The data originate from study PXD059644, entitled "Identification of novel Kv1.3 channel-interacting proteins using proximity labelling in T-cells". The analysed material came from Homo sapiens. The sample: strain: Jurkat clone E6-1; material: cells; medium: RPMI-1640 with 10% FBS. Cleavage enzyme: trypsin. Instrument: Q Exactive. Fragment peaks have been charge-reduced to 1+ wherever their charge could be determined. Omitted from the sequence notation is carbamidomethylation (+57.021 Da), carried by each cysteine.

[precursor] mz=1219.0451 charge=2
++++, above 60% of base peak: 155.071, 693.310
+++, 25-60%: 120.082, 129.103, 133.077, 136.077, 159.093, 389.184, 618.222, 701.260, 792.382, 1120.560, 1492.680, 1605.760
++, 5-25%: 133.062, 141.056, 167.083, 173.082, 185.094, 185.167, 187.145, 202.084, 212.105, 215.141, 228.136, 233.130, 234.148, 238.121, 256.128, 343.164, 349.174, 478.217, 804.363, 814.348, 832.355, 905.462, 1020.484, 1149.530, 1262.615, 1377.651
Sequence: PSASCDTLLDDIEDIVSQEDSK - confident
Monoisotopic mass: 2436.0850 Da | Mass error: -3.8 ppm | Intensity explained: 61% | Cleavages seen: 16 of 21 | Organism: Homo sapiens | Observed mass: 2436.076 Da
Interpreted peaks:
129.103  y1-H2O
167.083  b2-H2O
185.094  b2
187.145  internal TL-CO
215.141  internal TL
228.136  a3
234.148  y2
238.121  b3-H2O
256.128  b3
343.164  b4
349.174  y3
478.217  y4
618.222  b6
693.310  y6
701.260  b7-H2O
792.382  y7
804.363  a8
814.348  b8-H2O
832.355  b8
905.462  y8
1020.484  y9
1149.530  y10
1262.615  y11
1377.651  y12
1492.680  y13
1605.760  y14